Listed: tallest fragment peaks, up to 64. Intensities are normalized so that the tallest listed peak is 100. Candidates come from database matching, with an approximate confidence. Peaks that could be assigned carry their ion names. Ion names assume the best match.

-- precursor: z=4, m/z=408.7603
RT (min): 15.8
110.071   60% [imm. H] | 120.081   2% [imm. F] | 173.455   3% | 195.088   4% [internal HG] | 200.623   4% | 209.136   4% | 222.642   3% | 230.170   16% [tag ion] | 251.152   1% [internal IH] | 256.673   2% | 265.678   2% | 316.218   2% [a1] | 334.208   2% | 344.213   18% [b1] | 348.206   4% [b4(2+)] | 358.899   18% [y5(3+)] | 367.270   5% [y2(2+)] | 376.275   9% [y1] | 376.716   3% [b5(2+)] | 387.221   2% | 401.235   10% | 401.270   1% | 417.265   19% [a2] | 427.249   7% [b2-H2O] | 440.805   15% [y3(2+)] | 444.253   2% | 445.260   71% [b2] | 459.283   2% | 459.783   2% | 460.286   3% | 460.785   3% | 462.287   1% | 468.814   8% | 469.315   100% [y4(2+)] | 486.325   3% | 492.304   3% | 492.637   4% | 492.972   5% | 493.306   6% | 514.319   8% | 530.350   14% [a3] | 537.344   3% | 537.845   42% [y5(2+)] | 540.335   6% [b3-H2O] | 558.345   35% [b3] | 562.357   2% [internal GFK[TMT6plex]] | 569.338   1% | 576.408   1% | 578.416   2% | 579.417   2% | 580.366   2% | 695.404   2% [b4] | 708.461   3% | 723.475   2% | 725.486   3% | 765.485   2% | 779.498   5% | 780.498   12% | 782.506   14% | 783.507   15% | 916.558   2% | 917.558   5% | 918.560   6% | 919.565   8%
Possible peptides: {"[TMT6plex]-NTIHGFK[TMT6plex]K[TMT6plex]": 0.99}
Formula: C67[13C]12H129N16[15N]3O17 | Monoisotopic mass: 1631.0127 Da | Precursor mass error: -0.4 ppm | Intensity explained: 73% | From protein: Heat shock 70 kDa protein 4L (HSPA4L, O95757) | Observed mass: 1631.012 Da

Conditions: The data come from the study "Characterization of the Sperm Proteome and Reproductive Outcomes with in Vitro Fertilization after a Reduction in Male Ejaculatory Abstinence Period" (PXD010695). The sample was sourced from Homo sapiens. Sample details: material: sperm from semen; clinical group: normal. The proteins had been digested by trypsin. Data were collected with HCD fragmentation on Orbitrap Fusion.